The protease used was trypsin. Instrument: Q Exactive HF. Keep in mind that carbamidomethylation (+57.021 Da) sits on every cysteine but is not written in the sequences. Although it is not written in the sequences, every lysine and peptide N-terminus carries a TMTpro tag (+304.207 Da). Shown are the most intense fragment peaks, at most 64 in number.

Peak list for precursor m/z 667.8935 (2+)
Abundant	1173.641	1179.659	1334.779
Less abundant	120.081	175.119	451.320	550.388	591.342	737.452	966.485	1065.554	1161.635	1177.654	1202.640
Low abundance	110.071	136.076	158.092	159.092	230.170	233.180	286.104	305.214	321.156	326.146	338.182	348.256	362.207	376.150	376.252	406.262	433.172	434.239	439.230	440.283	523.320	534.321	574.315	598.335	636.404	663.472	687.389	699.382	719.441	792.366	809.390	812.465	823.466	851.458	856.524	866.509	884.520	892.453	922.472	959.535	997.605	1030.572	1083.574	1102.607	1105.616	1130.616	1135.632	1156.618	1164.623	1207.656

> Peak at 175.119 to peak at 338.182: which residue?
A residue mass of 163.063, that of tyrosine (Y), matches the observed gap of 163.063.

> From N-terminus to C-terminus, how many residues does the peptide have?
8 residues in total.

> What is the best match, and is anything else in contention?
AFLTFLYR
P(correct): 99%

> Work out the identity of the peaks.
175.12 y1; 338.18 y2; 598.34 y4; 699.38 y5; 812.47 y6; 959.54 y7; 376.25 b1; 523.32 b2; 636.40 b3; 737.45 b4; 884.52 b5; 997.61 b6; 158.09 y1-NH3; 321.16 y2-NH3; 434.24 y3-NH3; 719.44 b4-H2O; 866.51 b5-H2O; 348.26 a1; 856.52 a5; 1334.78 parent; 120.08 imm F; 136.08 imm Y; 305.21 whole tag